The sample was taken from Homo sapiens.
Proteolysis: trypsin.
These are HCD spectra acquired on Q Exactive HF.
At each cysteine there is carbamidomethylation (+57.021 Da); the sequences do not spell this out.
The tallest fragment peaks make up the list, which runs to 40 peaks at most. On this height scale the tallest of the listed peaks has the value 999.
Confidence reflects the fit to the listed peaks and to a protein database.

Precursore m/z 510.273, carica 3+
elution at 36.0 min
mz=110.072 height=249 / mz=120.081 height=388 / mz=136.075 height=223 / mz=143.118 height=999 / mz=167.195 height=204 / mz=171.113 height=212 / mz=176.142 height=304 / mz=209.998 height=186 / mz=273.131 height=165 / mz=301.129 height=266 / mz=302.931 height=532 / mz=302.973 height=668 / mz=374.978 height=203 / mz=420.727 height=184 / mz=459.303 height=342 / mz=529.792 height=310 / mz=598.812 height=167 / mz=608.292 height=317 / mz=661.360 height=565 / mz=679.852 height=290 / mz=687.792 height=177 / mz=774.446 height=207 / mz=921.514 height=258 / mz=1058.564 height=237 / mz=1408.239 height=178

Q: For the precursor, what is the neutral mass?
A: Neutral mass = 3 × (m/z − 1.00728) = 1527.797 Da.

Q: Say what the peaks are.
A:
- a2, 143.118
- y6, 661.360
- immonium F, 120.081
- y4, 459.303
- b5, 608.292
- y9++, 529.792
- y11++, 679.852
- internal-YH, 301.129
- y8, 921.514
- immonium H, 110.072
- y9, 1058.564
- immonium Y, 136.075
- b2, 171.113
- y7, 774.446

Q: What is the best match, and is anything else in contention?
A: AVYHHFISDGVRK 99%

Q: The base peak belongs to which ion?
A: That's a2 at m/z 143.118, in other words the first 2 residues (AV), charge 1+, minus CO.